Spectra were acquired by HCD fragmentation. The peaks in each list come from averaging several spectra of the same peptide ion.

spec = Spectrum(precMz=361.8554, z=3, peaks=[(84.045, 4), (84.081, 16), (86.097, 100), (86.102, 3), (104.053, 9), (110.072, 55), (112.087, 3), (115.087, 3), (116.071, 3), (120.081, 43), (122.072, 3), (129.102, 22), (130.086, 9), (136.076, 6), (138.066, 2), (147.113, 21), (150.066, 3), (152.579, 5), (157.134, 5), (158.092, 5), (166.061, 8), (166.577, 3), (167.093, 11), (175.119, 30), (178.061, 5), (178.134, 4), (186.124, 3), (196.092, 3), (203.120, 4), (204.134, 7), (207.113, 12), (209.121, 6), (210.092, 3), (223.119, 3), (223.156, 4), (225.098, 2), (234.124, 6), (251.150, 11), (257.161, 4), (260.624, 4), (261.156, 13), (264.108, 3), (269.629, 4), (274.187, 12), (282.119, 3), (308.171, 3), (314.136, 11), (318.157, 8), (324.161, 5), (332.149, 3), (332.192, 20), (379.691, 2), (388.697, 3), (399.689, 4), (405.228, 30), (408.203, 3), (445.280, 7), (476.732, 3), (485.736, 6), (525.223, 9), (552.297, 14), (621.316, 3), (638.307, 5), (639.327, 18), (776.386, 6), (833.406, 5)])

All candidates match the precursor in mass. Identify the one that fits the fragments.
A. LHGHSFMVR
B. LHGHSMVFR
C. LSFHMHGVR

(A)

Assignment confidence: almost certain, 99%
Fragment assignments:
175.119,y1
274.187,y2
405.228,y3
203.120,y3(2+)
552.297,y4
639.327,y5
776.386,y6
388.697,y6(2+)
833.406,y7
485.736,y8(2+)
324.161,y8(3+)
251.150,b2
308.171,b3
223.119,b4(2+)
158.092,y1-NH3
257.161,y2-NH3
621.316,y5-H2O
379.691,y6-H2O(2+)
408.203,y7-H2O(2+)
476.732,y8-H2O(2+)
223.156,a2
225.098,HS internal
264.108,GHS-H2O internal
282.119,GHS internal
332.149,HGH internal
86.097,immonium L/I
104.053,immonium M
110.072,immonium H
112.087,immonium R-NH3
120.081,immonium F